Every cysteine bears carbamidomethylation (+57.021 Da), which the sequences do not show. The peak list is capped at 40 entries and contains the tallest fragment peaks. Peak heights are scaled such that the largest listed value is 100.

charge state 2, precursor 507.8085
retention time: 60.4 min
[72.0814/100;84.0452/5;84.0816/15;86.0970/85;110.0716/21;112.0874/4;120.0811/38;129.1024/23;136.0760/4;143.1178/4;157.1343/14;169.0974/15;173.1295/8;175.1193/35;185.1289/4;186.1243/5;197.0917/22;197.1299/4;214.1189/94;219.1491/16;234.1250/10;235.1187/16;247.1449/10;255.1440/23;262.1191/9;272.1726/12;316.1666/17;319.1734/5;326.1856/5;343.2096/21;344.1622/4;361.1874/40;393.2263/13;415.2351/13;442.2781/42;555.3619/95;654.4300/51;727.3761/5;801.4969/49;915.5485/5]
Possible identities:
- VNFVLVAPR	almost certain, 99%
Formula: C48H79N13O11 | Precursor error: +0.2 ppm | Share of listed intensity explained: 82% | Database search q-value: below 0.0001 | Protein: Prephenate dehydratase (pheA, A0ACD4B4W1) | Residues whose order the peaks leave open: none
What each peak is:
* 72.08 = imm(V)
* 555.36 = y5
* 214.12 = b2
* 86.10 = imm(L/I)
* 654.43 = y6
* 801.50 = y7
* 442.28 = y4
* 361.19 = b3
* 120.08 = imm(F)
* 175.12 = y1
* 255.14 = y2-NH3
* 197.09 = b2-NH3
* 343.21 = y3
* 219.15 = int FV-CO
* 169.10 = int AP
* 272.17 = y2
* 247.14 = int FV
* 234.13 = int NF-CO
* 262.12 = int NF
* 186.12 = a2
* 915.55 = y8
* 326.19 = y3-NH3
* 112.09 = imm(R-NH3)
* 344.16 = b3-NH3

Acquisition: The material is from Microbacterium sp. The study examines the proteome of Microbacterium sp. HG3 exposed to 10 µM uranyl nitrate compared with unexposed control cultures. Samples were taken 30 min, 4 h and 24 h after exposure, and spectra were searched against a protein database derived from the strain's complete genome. Sample details: strain: HG3. Protease for the digest: trypsin. Data acquired on Q Exactive HF.